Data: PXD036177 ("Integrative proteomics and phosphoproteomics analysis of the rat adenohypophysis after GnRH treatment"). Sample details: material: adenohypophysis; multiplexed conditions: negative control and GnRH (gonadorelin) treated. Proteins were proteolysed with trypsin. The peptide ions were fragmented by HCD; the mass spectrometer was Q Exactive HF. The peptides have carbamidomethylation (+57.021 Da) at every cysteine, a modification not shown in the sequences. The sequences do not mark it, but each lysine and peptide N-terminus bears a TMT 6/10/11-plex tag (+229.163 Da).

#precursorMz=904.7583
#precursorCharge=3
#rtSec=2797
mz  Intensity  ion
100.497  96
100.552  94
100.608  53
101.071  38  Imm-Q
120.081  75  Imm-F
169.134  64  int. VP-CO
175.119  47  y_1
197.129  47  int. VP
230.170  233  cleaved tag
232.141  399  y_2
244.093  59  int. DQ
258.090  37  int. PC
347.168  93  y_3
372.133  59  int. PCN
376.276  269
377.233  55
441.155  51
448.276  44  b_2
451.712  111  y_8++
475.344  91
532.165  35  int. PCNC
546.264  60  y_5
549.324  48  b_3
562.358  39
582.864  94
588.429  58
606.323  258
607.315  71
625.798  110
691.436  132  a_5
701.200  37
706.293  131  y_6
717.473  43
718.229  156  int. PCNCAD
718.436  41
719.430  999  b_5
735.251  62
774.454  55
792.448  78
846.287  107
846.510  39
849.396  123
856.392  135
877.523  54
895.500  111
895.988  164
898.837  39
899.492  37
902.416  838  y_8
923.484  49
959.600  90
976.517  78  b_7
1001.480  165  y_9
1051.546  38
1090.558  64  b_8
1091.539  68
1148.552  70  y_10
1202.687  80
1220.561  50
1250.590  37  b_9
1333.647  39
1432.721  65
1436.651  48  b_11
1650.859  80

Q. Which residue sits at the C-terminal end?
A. Arginine (R).

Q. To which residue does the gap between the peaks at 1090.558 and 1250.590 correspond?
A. A difference of 160.032 is observed; it matches cysteine (C) with carbamidomethylation, residue mass 160.031.

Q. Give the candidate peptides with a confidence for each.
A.
* AFTGLPCNCADQFVPVCAQN(deam)GR | 99%